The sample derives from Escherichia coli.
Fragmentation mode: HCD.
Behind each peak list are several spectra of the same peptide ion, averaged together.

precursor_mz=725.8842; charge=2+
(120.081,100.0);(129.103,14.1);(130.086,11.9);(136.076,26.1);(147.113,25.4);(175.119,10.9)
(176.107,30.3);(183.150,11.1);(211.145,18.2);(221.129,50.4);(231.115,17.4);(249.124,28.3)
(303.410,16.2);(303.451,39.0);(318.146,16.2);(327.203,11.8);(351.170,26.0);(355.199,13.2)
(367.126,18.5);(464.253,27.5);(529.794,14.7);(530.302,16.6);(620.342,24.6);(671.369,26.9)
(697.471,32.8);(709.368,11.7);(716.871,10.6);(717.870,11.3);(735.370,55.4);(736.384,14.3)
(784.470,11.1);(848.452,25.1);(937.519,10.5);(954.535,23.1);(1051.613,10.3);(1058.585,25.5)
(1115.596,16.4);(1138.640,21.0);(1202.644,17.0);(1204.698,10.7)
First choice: FTSGPLIDGVLGM(+15.99)K, 0.99
Mods: oxidation on M13
Chemical formula: C65H107N15O20S
Calculated mass: 1449.7538 Da
Share of listed intensity explained: 70%
From protein: Colicin I receptor (cirA, P17315)
Location: 189-202
Organism: Escherichia coli
Annotation:
y(1): 147.113
y(3): 351.170
y(4): 464.253
y(6): 620.342
y(7): 735.370
y(8): 848.452
y(10): 1058.585
y(10)^2: 529.794
y(12): 1202.644
b(2): 249.124
y(1)-18: 129.103
y(1)-17: 130.086
y(7)-64: 671.369
y(11)-64: 1051.613
y(12)-64: 1138.640
b(2)-18: 231.115
b(3)-18: 318.146
a(2): 221.129
parent-18^2: 716.871
internal PL-28: 183.150
internal PL: 211.145
internal GVLG: 327.203
internal SGPL: 355.199
F immonium: 120.081
y(10)^2 M+1: 530.302
y(7) M+1: 736.384